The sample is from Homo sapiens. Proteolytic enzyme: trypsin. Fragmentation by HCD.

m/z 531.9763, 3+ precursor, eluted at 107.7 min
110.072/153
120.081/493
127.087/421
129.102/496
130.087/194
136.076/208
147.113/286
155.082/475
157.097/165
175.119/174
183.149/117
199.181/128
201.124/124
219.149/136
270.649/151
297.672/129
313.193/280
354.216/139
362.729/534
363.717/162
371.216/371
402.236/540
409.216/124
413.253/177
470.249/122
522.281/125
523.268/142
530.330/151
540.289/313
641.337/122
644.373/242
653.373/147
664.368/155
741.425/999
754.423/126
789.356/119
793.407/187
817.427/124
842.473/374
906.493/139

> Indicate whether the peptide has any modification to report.
Yes. Modification(s): carbamylation on the N-terminus.

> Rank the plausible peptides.
* (carb)-RKPDIVTPNGLNVK, 0.99

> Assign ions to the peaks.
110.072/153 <n/a>
120.081/493 <n/a>
127.087/421 <n/a>
129.102/496 <y1-H2O>
130.087/194 <y1-NH3>
136.076/208 <n/a>
147.113/286 <y1>
155.082/475 <n/a>
157.097/165 <n/a>
175.119/174 <n/a>
183.149/117 <n/a>
199.181/128 <n/a>
201.124/124 <n/a>
219.149/136 <n/a>
270.649/151 <b4 2+>
297.672/129 <n/a>
313.193/280 <n/a>
354.216/139 <n/a>
362.729/534 <n/a>
363.717/162 <n/a>
371.216/371 <y7 2+>
402.236/540 <n/a>
409.216/124 <n/a>
413.253/177 <n/a>
470.249/122 <n/a>
522.281/125 <b4-H2O>
523.268/142 <b4-NH3>
530.330/151 <y5>
540.289/313 <b4>
641.337/122 <n/a>
644.373/242 <y6>
653.373/147 <b5>
664.368/155 <n/a>
741.425/999 <y7>
754.423/126 <n/a>
789.356/119 <n/a>
793.407/187 <n/a>
817.427/124 <n/a>
842.473/374 <y8>
906.493/139 <n/a>

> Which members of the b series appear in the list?
b4 and b5.